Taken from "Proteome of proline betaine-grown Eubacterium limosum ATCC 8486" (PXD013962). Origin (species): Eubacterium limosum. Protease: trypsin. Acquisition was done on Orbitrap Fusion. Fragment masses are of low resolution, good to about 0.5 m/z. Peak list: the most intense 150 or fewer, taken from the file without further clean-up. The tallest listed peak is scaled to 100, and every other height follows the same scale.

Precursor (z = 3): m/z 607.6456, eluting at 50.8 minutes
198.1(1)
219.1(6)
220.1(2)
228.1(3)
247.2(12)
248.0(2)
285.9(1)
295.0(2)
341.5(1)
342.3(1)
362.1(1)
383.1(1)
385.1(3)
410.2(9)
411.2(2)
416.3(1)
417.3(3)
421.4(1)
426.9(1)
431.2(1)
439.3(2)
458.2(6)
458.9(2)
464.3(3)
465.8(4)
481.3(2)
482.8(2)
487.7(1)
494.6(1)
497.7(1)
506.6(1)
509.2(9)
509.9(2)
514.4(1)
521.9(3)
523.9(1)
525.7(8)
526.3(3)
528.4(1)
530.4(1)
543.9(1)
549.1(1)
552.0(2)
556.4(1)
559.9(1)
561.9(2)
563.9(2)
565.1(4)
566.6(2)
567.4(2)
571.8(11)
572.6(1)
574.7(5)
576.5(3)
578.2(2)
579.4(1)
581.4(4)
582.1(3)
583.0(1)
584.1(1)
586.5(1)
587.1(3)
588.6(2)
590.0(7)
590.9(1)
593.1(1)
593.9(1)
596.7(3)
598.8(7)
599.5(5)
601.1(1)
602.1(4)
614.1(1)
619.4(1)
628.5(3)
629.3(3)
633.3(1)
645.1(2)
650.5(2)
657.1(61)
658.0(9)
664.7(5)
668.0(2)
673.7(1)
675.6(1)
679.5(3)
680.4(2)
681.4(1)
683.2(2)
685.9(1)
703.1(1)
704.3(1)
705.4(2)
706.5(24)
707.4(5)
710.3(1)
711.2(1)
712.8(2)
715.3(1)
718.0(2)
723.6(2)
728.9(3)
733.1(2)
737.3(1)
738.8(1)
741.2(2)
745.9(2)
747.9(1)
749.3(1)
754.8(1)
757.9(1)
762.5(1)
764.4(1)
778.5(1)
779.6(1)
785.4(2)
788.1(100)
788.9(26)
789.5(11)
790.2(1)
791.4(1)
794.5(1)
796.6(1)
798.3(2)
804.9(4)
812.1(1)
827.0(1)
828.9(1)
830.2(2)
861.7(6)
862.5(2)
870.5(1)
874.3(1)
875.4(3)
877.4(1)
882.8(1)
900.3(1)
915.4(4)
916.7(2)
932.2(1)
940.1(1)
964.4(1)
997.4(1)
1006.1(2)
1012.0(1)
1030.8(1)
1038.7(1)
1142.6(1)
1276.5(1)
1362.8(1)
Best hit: VFYVGLPDHPDYALSK (prob. 99%)
Modified residues: none | Share of listed intensity explained: 46% | Backbone bonds with an ion: 6 of 15 | Precursor neutral mass: 1819.915 Da
Fragment annotation: 581.4 = y5, 571.8 = y10++, 628.5 = y11++, 657.1 = y12++, 706.5 = y13++, 788.1 = y14++, 525.7 = y14+++, 247.2 = b2, 410.2 = b3, 509.2 = b4, 219.1 = a2, 411.2 = b3 isotope